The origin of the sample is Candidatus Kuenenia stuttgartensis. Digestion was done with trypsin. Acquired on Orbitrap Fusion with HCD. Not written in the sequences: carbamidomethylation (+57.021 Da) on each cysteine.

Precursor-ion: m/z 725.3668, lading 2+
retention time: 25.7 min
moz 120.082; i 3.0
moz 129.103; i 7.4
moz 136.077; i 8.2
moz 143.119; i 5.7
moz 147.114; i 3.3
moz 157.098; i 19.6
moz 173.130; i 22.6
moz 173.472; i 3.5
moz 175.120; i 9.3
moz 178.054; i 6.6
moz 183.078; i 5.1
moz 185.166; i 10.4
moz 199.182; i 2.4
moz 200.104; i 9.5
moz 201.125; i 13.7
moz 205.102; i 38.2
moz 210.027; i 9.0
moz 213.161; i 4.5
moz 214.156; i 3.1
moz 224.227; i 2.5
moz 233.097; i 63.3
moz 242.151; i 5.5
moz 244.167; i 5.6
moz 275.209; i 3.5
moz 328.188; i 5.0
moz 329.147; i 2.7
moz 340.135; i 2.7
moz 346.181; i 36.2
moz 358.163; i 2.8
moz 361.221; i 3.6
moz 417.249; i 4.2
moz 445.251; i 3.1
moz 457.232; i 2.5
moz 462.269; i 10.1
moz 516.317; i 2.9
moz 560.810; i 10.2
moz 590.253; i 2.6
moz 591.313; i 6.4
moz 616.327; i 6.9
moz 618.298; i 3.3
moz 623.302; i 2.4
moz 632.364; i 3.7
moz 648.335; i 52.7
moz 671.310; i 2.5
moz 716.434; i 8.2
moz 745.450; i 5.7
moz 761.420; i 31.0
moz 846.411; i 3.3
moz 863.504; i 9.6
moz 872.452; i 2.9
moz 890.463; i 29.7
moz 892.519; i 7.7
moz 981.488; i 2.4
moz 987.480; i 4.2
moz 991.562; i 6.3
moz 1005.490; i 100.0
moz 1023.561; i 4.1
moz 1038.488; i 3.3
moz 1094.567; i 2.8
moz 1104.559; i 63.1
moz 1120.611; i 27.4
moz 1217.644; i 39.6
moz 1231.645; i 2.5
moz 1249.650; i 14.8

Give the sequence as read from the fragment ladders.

Precursor neutral mass is 1448.719 Da (m/z 725.3668, charge state 2+).

y series, read from the C-terminus, starting from water plus a proton (19.018):
y1 175.120: +156.102 = R
y3 361.221: +186.101 = a gap that may be S + V (this step gives no order)
y4 462.269: +101.048 = T
y5 591.313: +129.044 = E
y6 648.335: +57.022 = G
y7 761.420: +113.085 = L/I
y8 890.463: +129.043 = E
y9 1005.490: +115.027 = D
y10 1104.559: +99.069 = V
y11 1217.644: +113.085 = L/I
Step from the final y ion to the whole peptide (MH+): 232.08 = a gap that may be M + T (this step gives no order)

The b-ion series, read from the N-terminus, with a start of 1.007 (one proton):
b2 233.097: +232.090 = a gap that may be M + T (this step gives no order)
b3 346.181: +113.084 = L/I
b4 445.251: +99.070 = V

Partial sequence: [232.090]LVDELGET[186.101]R. Each L may be isoleucine.

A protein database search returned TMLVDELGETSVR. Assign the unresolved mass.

232.090 Da is TM, whose residues add up to 232.088.
186.101 Da is SV, whose residues add up to 186.100.
Calculated mass 1448.718 Da; observed 1448.719 Da.

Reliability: very strong
Ions assigned:
1005.490: y9
233.097: b2
1104.559: y10
648.335: y6
1217.644: y11
205.102: a2
346.181: b3
761.420: y7
890.463: y8
185.166: int LV-CO
462.269: y4
175.120: y1
591.313: y5
328.188: int LVD
213.161: int LV
987.480: y9-H2O
361.221: y3
445.251: b4
872.452: y8-H2O
358.163: int DEL
457.232: int LVDE
671.310: b6-H2O
Apparently also in the isolation window: SIEPMFLEIDKK/2 at m/z 725.39, with y1 147.114, b2 201.125, y2 275.209, y5 632.364, y6 745.450, y7 892.519, y8 1023.561, y9 1120.611, y10 1249.650